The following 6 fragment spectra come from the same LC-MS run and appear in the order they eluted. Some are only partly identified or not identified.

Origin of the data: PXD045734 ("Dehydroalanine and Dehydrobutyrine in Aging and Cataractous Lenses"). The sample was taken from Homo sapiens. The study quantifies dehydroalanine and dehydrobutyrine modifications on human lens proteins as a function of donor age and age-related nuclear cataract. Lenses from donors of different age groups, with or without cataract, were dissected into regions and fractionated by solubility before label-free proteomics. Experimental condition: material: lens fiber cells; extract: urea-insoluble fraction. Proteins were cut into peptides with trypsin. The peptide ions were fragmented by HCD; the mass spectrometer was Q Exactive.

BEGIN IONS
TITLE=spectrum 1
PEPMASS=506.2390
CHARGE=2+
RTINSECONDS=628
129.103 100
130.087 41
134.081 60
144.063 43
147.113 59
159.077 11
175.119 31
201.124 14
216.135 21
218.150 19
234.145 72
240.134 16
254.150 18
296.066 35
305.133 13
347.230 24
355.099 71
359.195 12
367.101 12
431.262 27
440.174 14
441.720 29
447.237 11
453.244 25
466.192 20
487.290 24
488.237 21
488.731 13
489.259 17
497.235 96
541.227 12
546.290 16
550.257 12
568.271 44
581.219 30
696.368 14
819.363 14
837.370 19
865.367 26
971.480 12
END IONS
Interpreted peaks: 129.103 = y1-H2O, 130.087 = y1-NH3, 147.113 = y1, 159.077 = a2, 201.124 = y2-NH3, 216.135 = y5++, 218.150 = y2, 431.262 = y5, 441.720 = y9++, 466.192 = b4, 497.235 = p-H2O++, 546.290 = y6, 581.219 = b5, 837.370 = a9, 865.367 = b9
Assignment: EGEKDAAAAK, carrying a sodium ion in place of a proton (+21.982 Da) at an undetermined site [strong]
Protein match: Brain acid soluble protein 1 (BASP1, P80723)

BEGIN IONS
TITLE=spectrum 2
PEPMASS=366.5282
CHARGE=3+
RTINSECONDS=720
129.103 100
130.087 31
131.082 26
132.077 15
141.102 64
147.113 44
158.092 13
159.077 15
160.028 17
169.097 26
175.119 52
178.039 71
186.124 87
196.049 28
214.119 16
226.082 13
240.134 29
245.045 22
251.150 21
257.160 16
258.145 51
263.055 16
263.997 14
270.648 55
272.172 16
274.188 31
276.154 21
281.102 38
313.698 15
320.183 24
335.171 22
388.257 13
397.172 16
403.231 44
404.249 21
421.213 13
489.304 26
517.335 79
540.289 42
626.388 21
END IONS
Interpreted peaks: 158.092 = y1-NH3, 175.119 = y1, 240.134 = b2-NH3, 257.160 = b2, 270.648 = y4++, 274.188 = y2, 320.183 = y5++, 403.231 = y3, 421.213 = y7++, 540.289 = y4
Assignment: K(+57.02)ASDVHEVR [weak]; or (+57.02)-KASDVHEVR [very weak]
Positional isomers that this scan does not fully resolve.

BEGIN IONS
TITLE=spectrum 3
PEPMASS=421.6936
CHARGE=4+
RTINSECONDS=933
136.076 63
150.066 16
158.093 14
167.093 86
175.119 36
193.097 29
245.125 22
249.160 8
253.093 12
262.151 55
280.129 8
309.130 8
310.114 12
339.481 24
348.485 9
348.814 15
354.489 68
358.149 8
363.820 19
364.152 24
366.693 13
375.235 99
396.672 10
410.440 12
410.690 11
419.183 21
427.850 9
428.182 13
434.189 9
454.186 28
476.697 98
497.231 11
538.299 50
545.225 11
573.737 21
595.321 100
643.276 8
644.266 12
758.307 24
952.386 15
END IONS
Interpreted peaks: 136.076 = imm(Y), 158.093 = y1-NH3, 167.093 = a1, 175.119 = y1, 245.125 = y2-NH3, 253.093 = internal-DH, 262.151 = y2, 309.130 = b2, 310.114 = internal-DHG, 358.149 = internal-HGY, 363.820 = b8+++, 364.152 = b8+++ 13C, 366.693 = y6++, 375.235 = y3, 419.183 = b6++, 476.697 = b7++, 497.231 = y12+++, 538.299 = y4, 545.225 = b8++, 573.737 = b9++, 595.321 = y5, 952.386 = b7
Assignment: (+57.02)-HNERQDDHGYISR [moderate]; or H(+57.02)NERQDDHGYISR [very weak]
Positional isomers that this scan does not fully resolve.
Protein match: Alpha-crystallin A chain (CRYAA, P02489)

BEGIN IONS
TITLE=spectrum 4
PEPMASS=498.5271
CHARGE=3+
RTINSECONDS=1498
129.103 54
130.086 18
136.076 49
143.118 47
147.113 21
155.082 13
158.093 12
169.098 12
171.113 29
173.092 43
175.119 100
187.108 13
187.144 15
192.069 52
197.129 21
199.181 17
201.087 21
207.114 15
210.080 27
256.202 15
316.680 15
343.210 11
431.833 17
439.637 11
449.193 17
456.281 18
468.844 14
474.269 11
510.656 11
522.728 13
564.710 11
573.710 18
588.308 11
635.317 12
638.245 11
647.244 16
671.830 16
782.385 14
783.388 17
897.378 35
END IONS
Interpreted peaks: 158.093 = y1-NH3, 173.092 = a2, 175.119 = y1, 201.087 = b2, 431.833 = y11+++, 474.269 = y4, 564.710 = y10-H2O++, 573.710 = y10++, 588.308 = y5, 638.245 = y11-H2O++, 647.244 = y11++
Assignment: AEFSGEC(+57.02)SNLADR, carrying a calcium ion in place of two protons (+37.947 Da) at an undetermined site [weak]

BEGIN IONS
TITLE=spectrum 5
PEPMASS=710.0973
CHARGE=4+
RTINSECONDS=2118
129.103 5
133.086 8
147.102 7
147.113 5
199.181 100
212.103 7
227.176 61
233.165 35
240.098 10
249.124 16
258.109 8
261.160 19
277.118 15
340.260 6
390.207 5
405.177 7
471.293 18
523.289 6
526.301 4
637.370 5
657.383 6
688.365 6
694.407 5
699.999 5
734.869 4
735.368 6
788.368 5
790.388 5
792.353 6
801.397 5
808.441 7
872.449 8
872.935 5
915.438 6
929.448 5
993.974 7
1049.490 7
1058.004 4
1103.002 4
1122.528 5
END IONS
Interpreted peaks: 129.103 = y1-H2O, 147.113 = y1, 199.181 = a2, 212.103 = internal-PN, 227.176 = b2, 233.165 = internal-IF-CO, 240.098 = internal-EQ-H2O, 249.124 = internal-FE-CO, 258.109 = internal-EQ, 261.160 = internal-IF, 277.118 = internal-FE, 340.260 = b3, 405.177 = internal-FEQ, 471.293 = y4, 788.368 = y14++, 801.397 = y7, 915.438 = y8, 1103.002 = y19-NH3++
Assignment: IIIFEQENFQGHSHELNGP(+15.99)C(+57.02)PNLK [weak]

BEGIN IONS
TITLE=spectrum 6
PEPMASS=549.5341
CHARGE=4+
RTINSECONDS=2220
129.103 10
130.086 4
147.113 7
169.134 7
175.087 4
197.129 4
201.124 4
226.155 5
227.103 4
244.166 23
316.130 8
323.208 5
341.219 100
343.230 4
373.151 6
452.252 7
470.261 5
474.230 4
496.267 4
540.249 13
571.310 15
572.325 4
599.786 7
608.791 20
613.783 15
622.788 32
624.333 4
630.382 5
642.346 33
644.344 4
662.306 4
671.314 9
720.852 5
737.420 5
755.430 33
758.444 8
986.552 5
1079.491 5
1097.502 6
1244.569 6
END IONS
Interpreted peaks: 129.103 = y1-H2O, 130.086 = y1-NH3, 147.113 = y1, 169.134 = internal-PV-CO, 197.129 = internal-PV, 226.155 = y2-H2O, 227.103 = b2-NH3, 244.166 = y2, 323.208 = y3-H2O, 341.219 = y3, 452.252 = y4-H2O, 470.261 = y4, 540.249 = b9-H2O++, 571.310 = y5, 613.783 = b10-H2O++, 622.788 = b10++, 624.333 = y6-H2O, 642.346 = y6, 662.306 = b11-H2O++, 671.314 = b11++, 720.852 = b12++, 737.420 = y7-H2O, 755.430 = y7, 1079.491 = b9-H2O, 1097.502 = b9, 1244.569 = b10
Assignment: DKQW(+15.99)HLEGSFPVLATEPPK [weak]; or DKQWH(+15.99)LEGSFPVLATEPPK [very weak]
Positional isomers that this scan does not fully resolve.